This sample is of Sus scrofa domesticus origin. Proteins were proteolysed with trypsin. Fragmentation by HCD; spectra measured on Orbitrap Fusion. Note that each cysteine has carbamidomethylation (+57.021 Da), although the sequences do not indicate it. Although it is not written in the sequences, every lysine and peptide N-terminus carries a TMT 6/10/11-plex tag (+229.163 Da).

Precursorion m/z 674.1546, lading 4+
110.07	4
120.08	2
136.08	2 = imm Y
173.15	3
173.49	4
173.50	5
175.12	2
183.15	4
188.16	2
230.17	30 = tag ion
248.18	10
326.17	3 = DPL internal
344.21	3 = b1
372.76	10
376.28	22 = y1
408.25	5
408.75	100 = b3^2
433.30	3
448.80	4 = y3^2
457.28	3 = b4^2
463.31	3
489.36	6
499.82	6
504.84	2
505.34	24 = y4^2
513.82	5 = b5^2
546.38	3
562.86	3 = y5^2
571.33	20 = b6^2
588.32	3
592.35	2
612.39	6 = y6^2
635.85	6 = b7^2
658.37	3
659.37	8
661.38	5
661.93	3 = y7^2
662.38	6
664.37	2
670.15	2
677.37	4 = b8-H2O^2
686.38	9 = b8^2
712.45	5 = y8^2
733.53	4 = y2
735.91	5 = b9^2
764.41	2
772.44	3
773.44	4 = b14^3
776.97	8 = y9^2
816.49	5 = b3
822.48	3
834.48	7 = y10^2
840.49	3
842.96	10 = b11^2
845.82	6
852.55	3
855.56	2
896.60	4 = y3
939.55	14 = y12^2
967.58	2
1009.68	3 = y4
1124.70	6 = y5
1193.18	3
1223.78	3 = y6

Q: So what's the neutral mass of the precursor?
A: In daltons, 2692.589, from (m/z − 1.00728) × 4.

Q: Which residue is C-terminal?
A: Lysine [K].

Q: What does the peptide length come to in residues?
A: Its length is 15 residues.

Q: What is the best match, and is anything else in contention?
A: NKDPLN(+0.98)ETVVDLYKK (99%)

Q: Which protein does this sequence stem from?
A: Myosin-7 (MYH7, P79293), residues 597 to 611 (not unique: other genes encoding it, 15).

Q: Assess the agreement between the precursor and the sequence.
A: The m/z should be 674.1528 in theory, so the error is +2.6 ppm.

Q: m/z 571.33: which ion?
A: m/z 571.33 corresponds to b6^2, i.e. the first 6 residues (NKDPLN), charge 2+.

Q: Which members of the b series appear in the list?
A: b1, b3, b4, b5, b6, b7, b8, b9, b11 and b14.